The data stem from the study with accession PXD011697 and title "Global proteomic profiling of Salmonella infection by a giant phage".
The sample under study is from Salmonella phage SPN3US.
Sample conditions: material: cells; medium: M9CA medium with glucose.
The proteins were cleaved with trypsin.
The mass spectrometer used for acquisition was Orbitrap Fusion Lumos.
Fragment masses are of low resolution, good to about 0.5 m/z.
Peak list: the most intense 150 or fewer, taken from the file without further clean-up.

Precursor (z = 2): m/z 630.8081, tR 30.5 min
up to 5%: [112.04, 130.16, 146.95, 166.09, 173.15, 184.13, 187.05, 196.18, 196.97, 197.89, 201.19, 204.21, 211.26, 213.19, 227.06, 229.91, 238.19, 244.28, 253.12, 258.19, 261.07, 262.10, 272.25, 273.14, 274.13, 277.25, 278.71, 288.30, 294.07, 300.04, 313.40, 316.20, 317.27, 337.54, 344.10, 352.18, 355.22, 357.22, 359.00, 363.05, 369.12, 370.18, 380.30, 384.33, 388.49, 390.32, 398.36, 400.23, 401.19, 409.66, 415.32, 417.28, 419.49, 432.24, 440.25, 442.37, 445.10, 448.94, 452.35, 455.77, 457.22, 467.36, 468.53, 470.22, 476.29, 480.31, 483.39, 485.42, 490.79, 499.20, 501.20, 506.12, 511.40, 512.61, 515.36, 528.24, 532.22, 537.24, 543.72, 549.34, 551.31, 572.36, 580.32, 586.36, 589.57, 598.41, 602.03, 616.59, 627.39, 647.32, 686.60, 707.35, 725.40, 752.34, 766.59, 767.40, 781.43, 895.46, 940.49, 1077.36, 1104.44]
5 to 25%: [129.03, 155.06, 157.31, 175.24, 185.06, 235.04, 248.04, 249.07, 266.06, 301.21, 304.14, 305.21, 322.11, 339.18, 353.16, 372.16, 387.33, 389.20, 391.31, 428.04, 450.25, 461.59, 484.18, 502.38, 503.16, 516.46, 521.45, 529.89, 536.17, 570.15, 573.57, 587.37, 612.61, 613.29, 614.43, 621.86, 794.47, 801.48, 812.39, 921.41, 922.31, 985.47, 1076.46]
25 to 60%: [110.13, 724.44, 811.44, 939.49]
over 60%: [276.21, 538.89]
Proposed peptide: SPHQSPVHDTR (very high)
Formula: C52H81N19O18
Precursor mass error: +0.8 ppm
Share of listed intensity explained: 45%
Cleavages seen: 9 of 10
Order not shown by the fragments: S1-P2
Assignments:
- 110.13: imm H
- 175.24: y1
- 185.06: b2
- 258.19: y2-H2O
- 276.21: y2
- 304.14: b3-H2O
- 322.11: b3
- 391.31: y3
- 432.24: b4-H2O
- 450.25: b4
- 528.24: y4
- 529.89: y9-H2O 2+
- 538.89: y9 2+
- 621.86: precursor-H2O 2+
- 627.39: y5
- 707.35: y6-NH3
- 724.44: y6
- 725.40: y6 iso1
- 811.44: y7
- 812.39: y7 iso1
- 921.41: y8-H2O
- 939.49: y8
- 940.49: y8 iso1
- 985.47: b9
- 1076.46: y9
- 1077.36: y9 iso1